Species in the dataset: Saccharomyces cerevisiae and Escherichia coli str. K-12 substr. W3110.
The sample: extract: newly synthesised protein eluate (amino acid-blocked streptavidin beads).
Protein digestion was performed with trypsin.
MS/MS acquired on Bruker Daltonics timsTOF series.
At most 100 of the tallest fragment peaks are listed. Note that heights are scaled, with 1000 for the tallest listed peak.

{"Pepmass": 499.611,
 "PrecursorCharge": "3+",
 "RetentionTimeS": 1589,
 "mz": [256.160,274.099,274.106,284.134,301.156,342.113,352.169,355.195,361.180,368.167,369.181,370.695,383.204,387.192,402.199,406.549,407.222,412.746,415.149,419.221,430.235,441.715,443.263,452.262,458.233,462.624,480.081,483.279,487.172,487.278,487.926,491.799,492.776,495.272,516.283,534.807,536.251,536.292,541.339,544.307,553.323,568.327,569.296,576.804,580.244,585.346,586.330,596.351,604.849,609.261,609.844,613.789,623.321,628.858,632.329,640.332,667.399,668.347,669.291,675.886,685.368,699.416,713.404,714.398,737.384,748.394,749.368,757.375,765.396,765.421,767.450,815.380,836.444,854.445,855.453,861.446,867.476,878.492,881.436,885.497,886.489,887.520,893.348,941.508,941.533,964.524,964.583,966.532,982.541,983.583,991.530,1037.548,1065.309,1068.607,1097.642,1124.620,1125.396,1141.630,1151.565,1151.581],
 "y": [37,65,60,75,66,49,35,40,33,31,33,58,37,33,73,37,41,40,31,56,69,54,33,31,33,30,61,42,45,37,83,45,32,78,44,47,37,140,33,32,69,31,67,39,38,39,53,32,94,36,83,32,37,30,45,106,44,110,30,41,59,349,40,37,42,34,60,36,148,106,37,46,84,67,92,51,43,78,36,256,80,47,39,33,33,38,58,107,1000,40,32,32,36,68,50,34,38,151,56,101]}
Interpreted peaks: 430.235: y4, 586.330: y5, 699.416: y6, 885.497: y7, 982.541: y8, 301.156: b3, 402.199: b4, 640.332: b11^2+, 568.327: y5-18, 569.296: y5-17, 867.476: y7-18, 964.524: y8-18, 274.106: internal-N[Deamidated]GT, 553.323: internal-PWLR
Best match: KN[Deamidated]GTLPWLRPDAK (25%) or something else (75%)
Precursor neutral mass: 1495.811 Da